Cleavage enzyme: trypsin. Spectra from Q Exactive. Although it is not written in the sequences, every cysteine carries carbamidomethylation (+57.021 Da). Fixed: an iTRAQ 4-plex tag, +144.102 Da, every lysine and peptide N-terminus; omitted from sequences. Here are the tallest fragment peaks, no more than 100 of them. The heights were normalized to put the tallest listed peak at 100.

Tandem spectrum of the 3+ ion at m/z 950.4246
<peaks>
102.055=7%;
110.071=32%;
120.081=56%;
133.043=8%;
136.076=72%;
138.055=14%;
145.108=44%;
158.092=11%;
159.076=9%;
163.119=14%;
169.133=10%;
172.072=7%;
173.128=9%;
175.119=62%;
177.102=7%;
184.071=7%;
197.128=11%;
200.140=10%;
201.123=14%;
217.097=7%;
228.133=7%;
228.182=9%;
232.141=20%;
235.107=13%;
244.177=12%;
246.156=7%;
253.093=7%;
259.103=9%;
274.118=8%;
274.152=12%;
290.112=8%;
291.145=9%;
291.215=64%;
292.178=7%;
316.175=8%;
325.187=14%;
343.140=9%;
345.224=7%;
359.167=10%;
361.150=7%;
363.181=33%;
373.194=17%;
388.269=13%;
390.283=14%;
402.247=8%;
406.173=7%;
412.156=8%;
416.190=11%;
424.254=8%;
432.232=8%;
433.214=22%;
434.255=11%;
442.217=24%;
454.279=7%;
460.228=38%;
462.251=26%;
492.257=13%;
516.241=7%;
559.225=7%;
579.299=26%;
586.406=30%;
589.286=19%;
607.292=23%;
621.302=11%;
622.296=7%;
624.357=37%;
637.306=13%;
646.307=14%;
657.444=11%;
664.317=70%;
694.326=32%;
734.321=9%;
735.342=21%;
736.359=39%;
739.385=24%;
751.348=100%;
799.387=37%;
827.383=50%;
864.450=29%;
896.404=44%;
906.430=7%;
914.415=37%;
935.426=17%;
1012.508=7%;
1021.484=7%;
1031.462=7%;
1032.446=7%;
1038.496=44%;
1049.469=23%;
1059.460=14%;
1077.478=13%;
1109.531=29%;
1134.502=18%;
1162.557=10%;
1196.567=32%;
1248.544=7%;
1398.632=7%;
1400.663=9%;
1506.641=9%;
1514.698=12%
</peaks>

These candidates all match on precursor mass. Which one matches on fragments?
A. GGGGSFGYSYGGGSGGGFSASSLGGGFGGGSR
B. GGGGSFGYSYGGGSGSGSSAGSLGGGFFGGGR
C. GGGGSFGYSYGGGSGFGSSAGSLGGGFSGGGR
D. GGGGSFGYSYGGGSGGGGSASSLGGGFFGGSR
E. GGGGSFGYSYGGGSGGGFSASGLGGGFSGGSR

(A)

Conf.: 0.99
What each peak is:
175.119 → y1+
433.214 → y5+
637.306 → y7+
694.326 → y8+
751.348 → y9+
1038.496 → y12+
1109.531 → y13+
1196.567 → y14+
1400.663 → y16+
1514.698 → y18+
316.175 → b3+
373.194 → b4+
460.228 → b5+
607.292 → b6+
664.317 → b7+
827.383 → b8+
914.415 → b9+
1077.478 → b10+
1134.502 → b11+
1248.544 → b13+
1506.641 → b17+
158.092 → y1-NH3+
359.167 → y4-NH3+
416.190 → y5-NH3+
734.321 → y9-NH3+
442.217 → b5-H2O+
589.286 → b6-H2O+
646.307 → b7-H2O+
896.404 → b9-H2O+
1059.460 → b10-H2O+
432.232 → a5+
579.299 → a6+
799.387 → a8+
159.076 → internal SA
172.072 → internal GGG
173.128 → internal SL-CO
201.123 → internal SL
217.097 → internal SF-H2O
228.133 → internal LGG
235.107 → internal SF
259.103 → internal GGGS
120.081 → imm F
136.076 → imm Y
145.108 → whole tag